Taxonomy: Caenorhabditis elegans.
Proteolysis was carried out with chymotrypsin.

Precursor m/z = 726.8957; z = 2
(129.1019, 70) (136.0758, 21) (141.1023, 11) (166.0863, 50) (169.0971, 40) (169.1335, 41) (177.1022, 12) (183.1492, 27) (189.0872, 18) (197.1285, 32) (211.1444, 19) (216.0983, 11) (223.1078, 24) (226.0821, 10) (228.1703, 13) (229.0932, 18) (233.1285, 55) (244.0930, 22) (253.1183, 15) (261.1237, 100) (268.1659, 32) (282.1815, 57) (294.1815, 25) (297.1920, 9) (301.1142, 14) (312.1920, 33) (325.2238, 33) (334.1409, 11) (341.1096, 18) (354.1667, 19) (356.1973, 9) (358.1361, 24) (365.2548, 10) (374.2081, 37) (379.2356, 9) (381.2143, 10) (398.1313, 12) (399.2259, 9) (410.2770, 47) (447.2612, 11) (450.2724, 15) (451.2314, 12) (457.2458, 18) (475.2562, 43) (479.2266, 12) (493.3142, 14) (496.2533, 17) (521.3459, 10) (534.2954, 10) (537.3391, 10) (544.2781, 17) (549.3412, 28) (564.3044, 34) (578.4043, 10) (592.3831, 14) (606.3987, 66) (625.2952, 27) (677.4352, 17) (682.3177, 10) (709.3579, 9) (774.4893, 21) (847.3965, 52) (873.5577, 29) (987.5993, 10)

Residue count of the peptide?
It contains 15 residues.

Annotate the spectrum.
166.0863 y1 +F
223.1078 y2 +G
847.3965 y9
197.1285 b2 +PV
325.2238 b3 +K
493.3142 b5 +PA
606.3987 b6 +L
774.4893 b8 +PA
873.5577 b9 +V
987.5993 b11 +GG
334.1409 y3-H2O
379.2356 b8-NH3²⁺
169.1335 a2
578.4043 a6
229.0932 GGN internal
268.1659 PAV internal
282.1815 PAL internal
297.1920 KPA internal
301.1142 GNE internal
358.1361 GGNE internal
410.2770 KPAL internal
450.2724 PALPA internal
496.2533 PAVGGN internal
549.3412 PALPAV internal

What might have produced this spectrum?
PVKPALPAVGGNEGF
Conf.: 0.99
Next best: none

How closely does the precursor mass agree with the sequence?
The calculated m/z is 726.8959, so the error is -0.3 ppm.